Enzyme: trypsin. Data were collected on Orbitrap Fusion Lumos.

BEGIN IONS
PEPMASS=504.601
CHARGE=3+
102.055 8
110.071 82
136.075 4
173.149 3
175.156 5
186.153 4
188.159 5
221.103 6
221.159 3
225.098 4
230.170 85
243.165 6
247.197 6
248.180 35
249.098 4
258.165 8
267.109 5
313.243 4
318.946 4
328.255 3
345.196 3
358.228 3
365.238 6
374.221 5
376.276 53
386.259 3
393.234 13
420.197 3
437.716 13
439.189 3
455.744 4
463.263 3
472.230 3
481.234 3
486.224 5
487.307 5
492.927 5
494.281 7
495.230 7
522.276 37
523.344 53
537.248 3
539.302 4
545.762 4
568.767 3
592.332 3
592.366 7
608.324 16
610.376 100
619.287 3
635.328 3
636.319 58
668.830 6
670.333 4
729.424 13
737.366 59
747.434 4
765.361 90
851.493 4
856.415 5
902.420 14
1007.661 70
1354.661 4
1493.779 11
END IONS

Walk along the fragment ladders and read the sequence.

Precursor m/z = 504.601, charge = 3+, neutral mass = 1510.781 Da.

y series | from C-terminus | start H2O + H+ (19.018):
y1 376.276: +357.258 = K(+229.16)
y2 523.344: +147.068 = F
y3 610.376: +87.032 = S
y4 747.434: +137.058 = H
Subtract the last y ion from the whole peptide (MH+): 764.35 = residues not identified by this step

b series read N-terminus first; origin at a proton (1.007):
b1 393.234: +392.227 = Y with the terminal +229.16
b2 522.276: +129.042 = E
b3 636.319: +114.043 = N
b4 765.361: +129.042 = E
b5 902.420: +137.059 = H
Spacing between the final b ion and MH+ minus water: 591.36 = residues not identified by this step

The matched peptide reads [TMT6plex]-YENEHSFK[TMT6plex] and has a calculated mass of 1510.782 Da.

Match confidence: confident, 99%
Assigned peaks: 102.06: immonium E, 110.07: immonium H, 136.08: immonium Y, 225.10: internal HS, 230.17: intact tag, 249.10: internal EH-H2O, 267.11: internal EH, 365.24: a1, 374.22: y4²⁺, 376.28: y1, 393.23: b1, 486.22: b6-H2O²⁺, 494.28: a2, 495.23: b6²⁺, 522.28: b2, 523.34: y2, 568.77: b7²⁺, 592.37: y3-H2O, 608.32: a3, 610.38: y3, 619.29: b3-NH3, 636.32: b3, 729.42: y4-H2O, 737.37: a4, 747.43: y4, 765.36: b4, 902.42: b5